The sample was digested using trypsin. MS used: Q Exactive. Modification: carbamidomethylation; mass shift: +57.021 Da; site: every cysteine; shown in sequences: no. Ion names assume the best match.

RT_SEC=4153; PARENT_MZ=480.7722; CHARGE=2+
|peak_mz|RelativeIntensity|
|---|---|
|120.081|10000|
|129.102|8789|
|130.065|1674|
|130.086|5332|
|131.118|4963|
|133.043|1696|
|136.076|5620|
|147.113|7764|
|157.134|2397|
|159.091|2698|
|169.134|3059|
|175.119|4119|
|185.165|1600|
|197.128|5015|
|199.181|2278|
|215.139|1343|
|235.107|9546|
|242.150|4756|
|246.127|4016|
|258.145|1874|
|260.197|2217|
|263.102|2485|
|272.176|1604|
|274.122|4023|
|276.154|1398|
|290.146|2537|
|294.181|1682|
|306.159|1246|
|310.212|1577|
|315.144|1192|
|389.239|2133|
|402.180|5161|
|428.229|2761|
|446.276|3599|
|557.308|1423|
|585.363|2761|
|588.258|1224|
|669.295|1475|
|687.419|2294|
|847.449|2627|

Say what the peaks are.
129.102 is y1-H2O, 130.086 is y1-NH3, 133.043 is imm(C(cam)), 147.113 is y1, 159.091 is imm(W), 246.127 is a2, 260.197 is y2, 274.122 is b2, 402.180 is int(CLQ), 428.229 is int(LQW), 446.276 is y3, 557.308 is y4-NH3, 588.258 is int(CLQW), 687.419 is y5, 847.449 is y6

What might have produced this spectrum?
ICLQWLK
Posterior probability: 99%

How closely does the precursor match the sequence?
The mass error is +3.7 ppm, as the calculated m/z is 480.7704.

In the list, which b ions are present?
b2.

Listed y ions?
y1, y2, y3, y5 and y6.

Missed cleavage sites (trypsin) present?
None present.